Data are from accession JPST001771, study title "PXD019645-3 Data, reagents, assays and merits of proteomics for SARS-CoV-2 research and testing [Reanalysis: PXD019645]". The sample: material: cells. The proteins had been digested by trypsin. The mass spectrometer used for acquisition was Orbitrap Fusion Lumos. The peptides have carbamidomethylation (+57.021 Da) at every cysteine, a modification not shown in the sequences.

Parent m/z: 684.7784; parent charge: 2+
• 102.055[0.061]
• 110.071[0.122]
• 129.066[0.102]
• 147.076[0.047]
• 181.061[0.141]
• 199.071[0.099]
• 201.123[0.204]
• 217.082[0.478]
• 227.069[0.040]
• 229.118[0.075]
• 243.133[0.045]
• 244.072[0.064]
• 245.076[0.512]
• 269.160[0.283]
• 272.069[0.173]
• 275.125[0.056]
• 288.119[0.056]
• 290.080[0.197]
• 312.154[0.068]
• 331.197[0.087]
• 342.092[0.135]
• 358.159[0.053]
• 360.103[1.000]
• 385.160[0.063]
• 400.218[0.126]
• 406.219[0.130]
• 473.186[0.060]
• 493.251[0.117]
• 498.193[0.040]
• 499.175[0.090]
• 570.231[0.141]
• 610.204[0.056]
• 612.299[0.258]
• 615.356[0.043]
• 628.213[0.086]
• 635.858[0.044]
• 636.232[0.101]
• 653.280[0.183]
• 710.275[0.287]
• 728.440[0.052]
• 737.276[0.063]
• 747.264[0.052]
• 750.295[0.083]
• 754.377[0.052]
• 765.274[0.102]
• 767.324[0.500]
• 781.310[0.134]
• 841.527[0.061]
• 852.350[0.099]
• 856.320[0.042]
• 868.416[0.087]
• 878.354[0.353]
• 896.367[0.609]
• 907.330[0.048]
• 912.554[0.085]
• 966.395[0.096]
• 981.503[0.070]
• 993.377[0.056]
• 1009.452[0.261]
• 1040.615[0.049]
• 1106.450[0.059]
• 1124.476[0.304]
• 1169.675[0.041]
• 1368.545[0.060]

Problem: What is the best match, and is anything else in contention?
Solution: DEDLENCSHHL
Match confidence: 99%

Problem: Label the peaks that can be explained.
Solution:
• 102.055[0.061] [imm E]
• 110.071[0.122] [imm H]
• 129.066[0.102] [none]
• 147.076[0.047] [none]
• 181.061[0.141] [none]
• 199.071[0.099] [none]
• 201.123[0.204] [int. DL-CO]
• 217.082[0.478] [a2]
• 227.069[0.040] [b2-H2O]
• 229.118[0.075] [int. DL]
• 243.133[0.045] [int. LE]
• 244.072[0.064] [none]
• 245.076[0.512] [b2]
• 269.160[0.283] [y2]
• 272.069[0.173] [none]
• 275.125[0.056] [int. HH]
• 288.119[0.056] [none]
• 290.080[0.197] [none]
• 312.154[0.068] [none]
• 331.197[0.087] [none]
• 342.092[0.135] [b3-H2O]
• 358.159[0.053] [int. EDL]
• 360.103[1.000] [b3]
• 385.160[0.063] [none]
• 400.218[0.126] [none]
• 406.219[0.130] [y3]
• 473.186[0.060] [b4]
• 493.251[0.117] [y4]
• 498.193[0.040] [none]
• 499.175[0.090] [none]
• 570.231[0.141] [none]
• 610.204[0.056] [none]
• 612.299[0.258] [none]
• 615.356[0.043] [none]
• 628.213[0.086] [none]
• 635.858[0.044] [none]
• 636.232[0.101] [none]
• 653.280[0.183] [y5]
• 710.275[0.287] [none]
• 728.440[0.052] [none]
• 737.276[0.063] [none]
• 747.264[0.052] [none]
• 750.295[0.083] [y6-NH3]
• 754.377[0.052] [none]
• 765.274[0.102] [none]
• 767.324[0.500] [y6]
• 781.310[0.134] [none]
• 841.527[0.061] [none]
• 852.350[0.099] [none]
• 856.320[0.042] [none]
• 868.416[0.087] [none]
• 878.354[0.353] [y7-H2O]
• 896.367[0.609] [y7]
• 907.330[0.048] [none]
• 912.554[0.085] [none]
• 966.395[0.096] [none]
• 981.503[0.070] [none]
• 993.377[0.056] [none]
• 1009.452[0.261] [y8]
• 1040.615[0.049] [none]
• 1106.450[0.059] [none]
• 1124.476[0.304] [y9]
• 1169.675[0.041] [none]
• 1368.545[0.060] [parent]

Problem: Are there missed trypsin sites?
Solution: Missed sites: 0.

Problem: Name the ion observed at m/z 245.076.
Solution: The peak at m/z 245.076 is assigned to b2, which represents the first 2 residues (DE), charge 1+.

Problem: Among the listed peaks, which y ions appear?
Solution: y2, y3, y4, y5, y6, y7, y8 and y9.